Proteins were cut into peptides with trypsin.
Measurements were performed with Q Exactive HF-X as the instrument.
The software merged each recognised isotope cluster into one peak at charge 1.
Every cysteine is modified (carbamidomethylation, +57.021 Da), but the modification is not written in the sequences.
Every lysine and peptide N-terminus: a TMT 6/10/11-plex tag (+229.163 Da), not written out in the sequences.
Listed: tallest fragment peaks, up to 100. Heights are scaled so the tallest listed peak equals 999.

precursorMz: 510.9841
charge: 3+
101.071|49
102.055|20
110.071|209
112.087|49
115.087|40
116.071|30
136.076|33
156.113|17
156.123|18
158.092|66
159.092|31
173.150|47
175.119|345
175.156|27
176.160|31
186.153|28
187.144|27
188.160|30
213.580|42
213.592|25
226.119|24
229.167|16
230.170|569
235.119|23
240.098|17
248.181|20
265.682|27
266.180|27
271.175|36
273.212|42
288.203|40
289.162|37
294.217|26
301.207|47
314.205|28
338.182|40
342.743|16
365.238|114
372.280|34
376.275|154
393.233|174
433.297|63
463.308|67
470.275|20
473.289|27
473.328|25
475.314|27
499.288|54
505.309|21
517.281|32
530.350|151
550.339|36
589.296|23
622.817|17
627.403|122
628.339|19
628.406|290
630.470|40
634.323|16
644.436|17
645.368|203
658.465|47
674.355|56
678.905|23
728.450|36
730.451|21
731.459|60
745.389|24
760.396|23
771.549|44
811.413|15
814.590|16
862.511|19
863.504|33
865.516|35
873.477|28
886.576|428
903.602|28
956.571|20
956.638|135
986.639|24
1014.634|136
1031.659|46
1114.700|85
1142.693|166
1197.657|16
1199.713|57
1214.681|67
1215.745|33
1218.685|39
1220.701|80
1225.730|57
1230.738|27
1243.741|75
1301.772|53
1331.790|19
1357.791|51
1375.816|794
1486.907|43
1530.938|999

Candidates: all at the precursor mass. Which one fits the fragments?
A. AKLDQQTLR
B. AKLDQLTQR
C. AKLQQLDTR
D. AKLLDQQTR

The answer is AKLDQQTLR, option A. b and y ions matched to peaks: 13 for A, 11 for B, 8 for C and 8 for D.

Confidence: 0.99
Annotation:
mz,ion
101.071,imm Q
112.087,imm R-NH3
158.092,y1-NH3
175.119,y1
230.170,whole tag
271.175,y2-NH3
273.212,a1
288.203,y2
301.207,b1
505.309,prec-NH3^3
628.339,y5-NH3
630.470,a2
645.368,y5
658.465,b2
760.396,y6
771.549,b3
873.477,y7
886.576,b4
986.639,a5
1014.634,b5
1114.700,a6
1142.693,b6
1215.745,a7
1225.730,b7-H2O
1230.738,y8
1243.741,b7
1530.938,prec